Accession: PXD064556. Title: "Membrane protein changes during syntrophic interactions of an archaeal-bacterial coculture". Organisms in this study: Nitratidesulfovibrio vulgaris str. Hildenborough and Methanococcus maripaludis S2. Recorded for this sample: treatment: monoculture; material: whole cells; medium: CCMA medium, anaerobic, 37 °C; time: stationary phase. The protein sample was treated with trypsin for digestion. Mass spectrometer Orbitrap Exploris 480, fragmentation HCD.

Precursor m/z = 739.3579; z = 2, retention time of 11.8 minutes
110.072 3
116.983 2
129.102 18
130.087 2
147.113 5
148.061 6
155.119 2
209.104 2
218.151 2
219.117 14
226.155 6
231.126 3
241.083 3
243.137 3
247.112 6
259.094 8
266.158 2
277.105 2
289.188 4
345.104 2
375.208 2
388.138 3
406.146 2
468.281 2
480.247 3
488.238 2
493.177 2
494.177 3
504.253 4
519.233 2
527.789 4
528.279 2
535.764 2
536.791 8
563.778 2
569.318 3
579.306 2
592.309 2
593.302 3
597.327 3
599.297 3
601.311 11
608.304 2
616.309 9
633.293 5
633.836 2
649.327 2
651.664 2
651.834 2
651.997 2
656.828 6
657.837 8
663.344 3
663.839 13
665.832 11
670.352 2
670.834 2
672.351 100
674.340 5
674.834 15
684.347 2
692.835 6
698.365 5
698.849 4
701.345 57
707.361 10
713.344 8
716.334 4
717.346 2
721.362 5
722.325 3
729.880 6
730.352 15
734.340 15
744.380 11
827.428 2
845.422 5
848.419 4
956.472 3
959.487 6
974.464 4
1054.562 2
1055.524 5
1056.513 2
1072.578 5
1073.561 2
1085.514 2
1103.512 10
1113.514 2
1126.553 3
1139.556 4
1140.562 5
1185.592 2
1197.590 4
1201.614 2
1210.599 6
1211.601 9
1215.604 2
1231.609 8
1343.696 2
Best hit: M[+15.9949]VKEETPKIEEE (0.99)
Modified residues: oxidation on M1
Calculated monoisotopic mass: 1476.7018 Da
Intensity explained: 35%
Cleavages seen: 9 of 11
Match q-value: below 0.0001
Taxon: Methanococcus maripaludis
Residues the ladder does not order: M1-V2, P7-K8
Fragment ions: parent-H2O++ (730.352), b(6) (734.340), a(2) (219.117), y(6) (744.380), b(11)++ (665.832), b(10)++ (601.311), parent-CH4SO++ (707.361), y(9) (1103.512), y(10)++ (616.309), y(10) (1231.609), y(2)-H2O (259.094), b(9)++ (536.791), b(11)-H2O++ (656.828), y(1) (148.061), b(2) (247.112), b(8) (959.487), b(9) (1072.578), b(5) (633.293), y(7) (845.422), b(4) (504.253), y(8) (974.464), b(6)-H2O (716.334), b(9)-H2O++ (527.789), internal PKIEE (597.327), y(3)-H2O (388.138), b(8)++ (480.247), internal KEET (488.238), b(10) (1201.614), y(2) (277.105), b(9)-H2O (1054.562), internal PKIE (468.281), b(3) (375.208), y(3) (406.146), b(9)-NH3++ (528.279), y(4) (519.233), b(10)-H2O++ (592.309)